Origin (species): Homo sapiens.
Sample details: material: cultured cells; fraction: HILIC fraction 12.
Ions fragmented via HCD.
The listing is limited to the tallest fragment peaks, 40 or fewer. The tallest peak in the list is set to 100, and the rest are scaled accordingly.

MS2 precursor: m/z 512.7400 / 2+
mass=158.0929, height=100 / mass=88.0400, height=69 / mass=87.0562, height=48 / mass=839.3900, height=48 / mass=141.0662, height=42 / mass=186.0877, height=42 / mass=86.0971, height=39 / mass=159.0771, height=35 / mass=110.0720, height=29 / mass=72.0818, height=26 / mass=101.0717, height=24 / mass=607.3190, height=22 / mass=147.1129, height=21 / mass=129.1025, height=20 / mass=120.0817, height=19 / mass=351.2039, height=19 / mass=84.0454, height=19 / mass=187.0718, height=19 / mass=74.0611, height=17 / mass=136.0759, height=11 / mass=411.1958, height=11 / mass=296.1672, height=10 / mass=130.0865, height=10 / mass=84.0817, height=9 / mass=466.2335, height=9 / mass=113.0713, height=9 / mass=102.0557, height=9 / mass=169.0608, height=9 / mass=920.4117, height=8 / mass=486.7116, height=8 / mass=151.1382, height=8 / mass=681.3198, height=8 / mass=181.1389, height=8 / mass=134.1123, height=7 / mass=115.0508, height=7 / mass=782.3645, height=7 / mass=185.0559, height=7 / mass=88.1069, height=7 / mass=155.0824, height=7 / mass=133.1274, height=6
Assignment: NAGTNTDGFK
Confidence: high, 99%
Next best: none found
Modified residues: none
Monoisotopic mass: 1023.4621 Da
Precursor error: +3.2 ppm
Cleavages seen: 6 of 9
Taxon: Homo sapiens
Measured neutral mass: 1023.465 Da
Peak assignments: {"imm T": 74.06, "imm K-NH3": 84.08, "a1": 87.06, "imm D": 88.04, "imm F": 120.08, "y1-H2O": 129.10, "y1-NH3": 130.09, "int GT-H2O": 141.07, "y1": 147.11, "a2": 158.09, "int GT": 159.08, "b2-NH3": 169.06, "b2": 186.09, "y3": 351.20, "y8-H2O^2": 411.20, "y4": 466.23, "y6": 681.32, "y7": 782.36, "y8": 839.39}